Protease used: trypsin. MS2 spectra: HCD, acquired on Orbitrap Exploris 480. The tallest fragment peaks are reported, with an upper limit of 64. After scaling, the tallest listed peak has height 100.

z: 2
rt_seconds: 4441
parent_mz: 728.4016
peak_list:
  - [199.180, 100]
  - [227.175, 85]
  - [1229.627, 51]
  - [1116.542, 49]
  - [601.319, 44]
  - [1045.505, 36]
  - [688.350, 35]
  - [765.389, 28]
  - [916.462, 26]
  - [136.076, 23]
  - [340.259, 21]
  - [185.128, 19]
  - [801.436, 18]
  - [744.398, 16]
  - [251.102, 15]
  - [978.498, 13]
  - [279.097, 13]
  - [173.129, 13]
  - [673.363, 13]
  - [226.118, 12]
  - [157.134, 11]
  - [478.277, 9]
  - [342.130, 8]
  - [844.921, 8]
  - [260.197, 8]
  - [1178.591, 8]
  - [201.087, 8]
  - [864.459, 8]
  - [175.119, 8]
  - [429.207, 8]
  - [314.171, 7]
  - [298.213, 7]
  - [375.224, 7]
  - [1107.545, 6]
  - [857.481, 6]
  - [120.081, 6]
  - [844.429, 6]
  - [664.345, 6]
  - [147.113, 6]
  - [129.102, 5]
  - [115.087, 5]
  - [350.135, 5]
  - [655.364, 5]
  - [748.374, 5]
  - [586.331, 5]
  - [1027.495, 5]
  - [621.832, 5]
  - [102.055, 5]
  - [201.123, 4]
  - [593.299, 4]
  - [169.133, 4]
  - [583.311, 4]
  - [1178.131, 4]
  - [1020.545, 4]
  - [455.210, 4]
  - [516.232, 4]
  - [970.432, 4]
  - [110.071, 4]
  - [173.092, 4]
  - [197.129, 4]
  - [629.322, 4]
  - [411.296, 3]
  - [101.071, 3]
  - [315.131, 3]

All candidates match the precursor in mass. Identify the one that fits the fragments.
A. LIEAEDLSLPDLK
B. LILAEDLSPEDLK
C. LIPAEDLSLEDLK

B - LILAEDLSPEDLK. Matched b and y ions: 5 for A, 14 for B and 5 for C.

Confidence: 0.99
Ions assigned:
102.055 → immonium E
129.102 → y1-18
147.113 → y1
157.134 → int LA-28
173.092 → int AE-28
173.129 → int LS-28
185.128 → int LA
199.180 → a2
201.087 → int AE
201.123 → int LS
227.175 → b2
260.197 → y2
298.213 → int ILA
314.171 → int LAE
340.259 → b3
342.130 → int PED
375.224 → y3
411.296 → b4
455.210 → int PEDL
583.311 → y5-18
601.319 → y5
655.364 → b6
688.350 → y6
801.436 → y7
916.462 → y8
1027.495 → y9-18
1045.505 → y9
1116.542 → y10
1178.591 → b11-18
1229.627 → y11
Further peaks fit a co-eluting peptide: DYAENVTADFGVR (2+, m/z 728.84): y1 175.119, b2 279.097, b3 350.135, y4 478.277, y6 664.345, y7 765.389, y8 864.459, y9 978.498, y10 1107.545